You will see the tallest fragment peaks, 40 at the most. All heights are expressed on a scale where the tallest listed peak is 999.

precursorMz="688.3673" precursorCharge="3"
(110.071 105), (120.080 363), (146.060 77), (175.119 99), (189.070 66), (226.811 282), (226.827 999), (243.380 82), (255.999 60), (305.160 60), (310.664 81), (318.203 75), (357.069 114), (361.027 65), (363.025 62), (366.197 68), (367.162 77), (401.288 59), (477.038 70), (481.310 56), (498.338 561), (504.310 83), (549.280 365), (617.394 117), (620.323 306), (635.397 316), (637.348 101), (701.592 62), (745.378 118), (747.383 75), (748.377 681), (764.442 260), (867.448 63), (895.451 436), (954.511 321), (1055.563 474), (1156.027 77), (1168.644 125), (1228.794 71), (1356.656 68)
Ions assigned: H immonium at 110.071; F immonium at 120.080; y_1 at 175.119; y_5 2+ at 318.203; y_3 at 401.288; y_4-NH3 at 481.310; y_4 at 498.338; b_2 at 549.280; b_3 at 620.323; y_5 at 635.397; b_4 at 748.377; y_6 at 764.442; a_5 at 867.448; b_5 at 895.451; y_7 at 954.511; y_8 at 1055.563; y_9 at 1168.644
Proposed peptide: [+304.2071]-EDAQFITW[+3.9949]EHPLIR
ID confidence: probable
Close rivals: -
Modified residues: a TMTpro tag on the N-terminus and oxidation to kynurenine on W8
Monoisotopic mass: 2062.0808 Da
Error: -0.4 ppm
Matched intensity: 61%
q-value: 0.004
Stretches of unproven order: E1-D2

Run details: The sample was digested using trypsin. Acquisition was done on Orbitrap Fusion Lumos.